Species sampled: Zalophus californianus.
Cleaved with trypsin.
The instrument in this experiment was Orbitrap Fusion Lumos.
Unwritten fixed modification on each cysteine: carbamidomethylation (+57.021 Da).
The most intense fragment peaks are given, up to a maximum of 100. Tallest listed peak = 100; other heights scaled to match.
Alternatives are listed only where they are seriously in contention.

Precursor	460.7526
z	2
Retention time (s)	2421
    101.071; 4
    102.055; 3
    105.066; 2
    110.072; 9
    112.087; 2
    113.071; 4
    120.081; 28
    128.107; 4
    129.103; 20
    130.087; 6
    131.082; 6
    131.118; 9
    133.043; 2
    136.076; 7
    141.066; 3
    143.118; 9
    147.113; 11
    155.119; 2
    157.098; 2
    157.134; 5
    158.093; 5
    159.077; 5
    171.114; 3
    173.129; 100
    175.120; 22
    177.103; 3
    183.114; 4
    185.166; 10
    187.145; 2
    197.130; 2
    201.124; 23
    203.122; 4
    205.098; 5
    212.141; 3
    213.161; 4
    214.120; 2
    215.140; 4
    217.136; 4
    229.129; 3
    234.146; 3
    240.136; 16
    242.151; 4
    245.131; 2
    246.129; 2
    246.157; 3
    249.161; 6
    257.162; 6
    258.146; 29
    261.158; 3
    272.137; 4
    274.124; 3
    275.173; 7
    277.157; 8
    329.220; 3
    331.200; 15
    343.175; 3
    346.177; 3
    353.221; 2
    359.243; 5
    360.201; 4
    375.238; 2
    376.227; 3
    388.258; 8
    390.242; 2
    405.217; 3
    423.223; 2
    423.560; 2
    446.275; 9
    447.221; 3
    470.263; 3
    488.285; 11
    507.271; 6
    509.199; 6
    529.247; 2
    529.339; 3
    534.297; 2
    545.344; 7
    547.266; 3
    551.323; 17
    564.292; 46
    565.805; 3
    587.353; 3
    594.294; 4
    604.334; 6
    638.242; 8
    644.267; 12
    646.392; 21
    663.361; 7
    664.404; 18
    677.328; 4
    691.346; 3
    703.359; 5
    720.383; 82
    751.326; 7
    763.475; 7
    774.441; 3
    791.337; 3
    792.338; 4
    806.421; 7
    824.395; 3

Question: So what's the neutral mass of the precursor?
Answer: The m/z less the proton mass (1.00728), all multiplied by 2, is 919.491 Da.

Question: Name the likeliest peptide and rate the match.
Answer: SIGVGFANR, very strong

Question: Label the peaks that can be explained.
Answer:
mz,ion
173.129,a2
720.383,y7
564.292,y5
258.146,b3
120.081,immonium F
201.124,b2
175.120,y1
129.103,internal GV-CO
240.136,b3-H2O
143.118,internal IG-CO
663.361,y6
507.271,y4
703.359,y7-NH3
205.098,internal GF
158.093,y1-NH3
360.201,y3
183.114,b2-H2O
272.137,y2-NH3
171.114,internal IG
547.266,y5-NH3
177.103,internal GF-CO
343.175,y3-NH3
157.098,internal GV
214.120,internal GVG
112.087,immonium R-NH3
Probably co-isolated: GTVLYLQK, charge 2, m/z 461.28; its peaks: y1 147.113, b2 159.077, y2 275.173, y3 388.258, b5 534.297, y4 551.323, y5 664.404, y6 763.475